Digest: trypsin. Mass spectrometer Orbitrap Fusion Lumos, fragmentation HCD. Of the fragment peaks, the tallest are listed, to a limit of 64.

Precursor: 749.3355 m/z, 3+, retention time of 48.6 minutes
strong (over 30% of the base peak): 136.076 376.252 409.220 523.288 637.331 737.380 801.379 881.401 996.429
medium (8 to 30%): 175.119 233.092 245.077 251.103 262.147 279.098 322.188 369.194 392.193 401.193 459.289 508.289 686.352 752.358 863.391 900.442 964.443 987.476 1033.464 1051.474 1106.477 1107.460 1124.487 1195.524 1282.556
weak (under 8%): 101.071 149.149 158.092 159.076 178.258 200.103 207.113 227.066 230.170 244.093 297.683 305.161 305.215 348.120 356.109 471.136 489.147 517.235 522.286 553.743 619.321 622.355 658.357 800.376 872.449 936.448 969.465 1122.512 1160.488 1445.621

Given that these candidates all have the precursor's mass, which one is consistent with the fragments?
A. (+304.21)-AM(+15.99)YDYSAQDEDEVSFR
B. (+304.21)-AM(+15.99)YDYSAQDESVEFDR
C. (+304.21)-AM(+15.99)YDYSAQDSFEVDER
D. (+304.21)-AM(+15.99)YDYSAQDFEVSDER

Best fit: A
b and y ions matched in the spectrum: 19 for A, 15 for B, 14 for C and 14 for D.

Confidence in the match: 99%
Peak identities: immonium Q (101.071); immonium Y (136.076); y1-17 (158.092); int. SA (159.076); y1 (175.119); int. AQ (200.103); int. DE-18 (227.066); int. YS-18 (233.092); int. QD (244.093); int. DE (245.077); int. YS (251.103); int. YD (279.098); y2-17 (305.161); tag ion (305.215); y2 (322.188); b1 (376.252); y3-17 (392.193); y3 (409.220); b2-64 (459.289); int. DEDE (489.147); y4 (508.289); b2 (523.288); y9-18(2+) (553.743); y5-18 (619.321); b3-64 (622.355); y5 (637.331); a3 (658.357); b3 (686.352); b4-64 (737.380); y6 (752.358); b4 (801.379); y7-18 (863.391); y7 (881.401); b5-64 (900.442); a5 (936.448); b5 (964.443); b6-64 (987.476); y8 (996.429); b6-18 (1033.464); b6 (1051.474); y9-18 (1106.477); y9-17 (1107.460); b7 (1122.512); y9 (1124.487); y10 (1195.524); y11 (1282.556); y12 (1445.621)